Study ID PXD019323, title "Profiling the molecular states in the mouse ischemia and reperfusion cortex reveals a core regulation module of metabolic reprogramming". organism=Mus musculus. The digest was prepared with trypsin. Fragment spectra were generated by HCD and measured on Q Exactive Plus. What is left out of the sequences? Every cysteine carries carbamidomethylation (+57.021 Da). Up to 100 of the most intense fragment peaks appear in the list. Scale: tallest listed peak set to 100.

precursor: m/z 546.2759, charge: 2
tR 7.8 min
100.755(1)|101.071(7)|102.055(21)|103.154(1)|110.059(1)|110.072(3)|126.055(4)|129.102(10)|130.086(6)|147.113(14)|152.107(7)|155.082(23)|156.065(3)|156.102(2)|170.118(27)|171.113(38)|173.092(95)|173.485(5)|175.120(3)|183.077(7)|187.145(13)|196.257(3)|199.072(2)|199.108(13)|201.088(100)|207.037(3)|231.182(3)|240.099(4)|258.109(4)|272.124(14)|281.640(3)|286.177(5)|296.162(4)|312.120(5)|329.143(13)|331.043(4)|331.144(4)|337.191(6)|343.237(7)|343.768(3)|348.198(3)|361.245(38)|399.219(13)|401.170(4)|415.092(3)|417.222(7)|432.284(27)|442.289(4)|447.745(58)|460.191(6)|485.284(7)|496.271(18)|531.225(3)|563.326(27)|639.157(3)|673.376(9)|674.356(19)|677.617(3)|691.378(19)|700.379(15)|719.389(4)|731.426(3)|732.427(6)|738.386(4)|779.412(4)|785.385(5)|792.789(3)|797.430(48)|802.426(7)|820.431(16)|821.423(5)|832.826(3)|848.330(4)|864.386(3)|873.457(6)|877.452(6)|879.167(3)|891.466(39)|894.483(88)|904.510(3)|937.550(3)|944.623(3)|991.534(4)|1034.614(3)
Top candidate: AEAEQMAK[hydroxyisobutyryl]K
ID confidence: 90%
Modifications: hydroxyisobutyrylation on K8; Calculated mass: 1090.5329 Da; Matched intensity: 48%; Bonds covered: 7 of 8; Taxon: Mus musculus; Neutral mass: 1090.537 Da; Order taken from the database: A1-E2
Peak annotations: b2 at 201.088 | a2 at 173.092 | y7 at 891.466 | y2 at 361.245 | y4 at 563.326 | y3 at 432.284 | imm E at 102.055 | y5 at 691.378 | y5-NH3 at 674.356 | y6 at 820.431 | b3 at 272.124 | y1 at 147.113 | y1-H2O at 129.102 | imm Q at 101.071 | y2-H2O at 343.237 | b2-H2O at 183.077 | y6-H2O at 802.426 | y7-H2O at 873.457 | internal-AEQM at 460.191 | y1-NH3 at 130.086 | internal-AK[hydroxyisobutyryl] at 286.177 | internal-EQ at 258.109 | internal-EQ-H2O at 240.099 | internal-QMA at 331.144 | b4 at 401.170